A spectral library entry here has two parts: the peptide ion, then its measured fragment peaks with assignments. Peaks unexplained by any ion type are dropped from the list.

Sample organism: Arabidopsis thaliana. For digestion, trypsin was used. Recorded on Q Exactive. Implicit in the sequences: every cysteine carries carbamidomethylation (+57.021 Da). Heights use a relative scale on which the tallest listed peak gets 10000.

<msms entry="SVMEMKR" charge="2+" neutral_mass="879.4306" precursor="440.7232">
<masses>72.082 84.045 84.081 104.053 112.087 158.093 159.113 175.119 187.107 233.096 261.088 303.213 347.671 434.254 563.297 694.335</masses>
<heights>2531 277 4251 2221 362 154 10000 2576 1560 173 478 243 590 1261 1992 4372</heights>
<ion>"Imm-V" "Imm-E-18" "Imm-K-17" "Imm-M" "Imm-R-17" "y1-17" "a2" "y1" "b2" "int(ME-28)" "int(ME)" "y2" "y5(2+)" "y3" "y4" "y5"</ion>
</msms>
Reliability: very high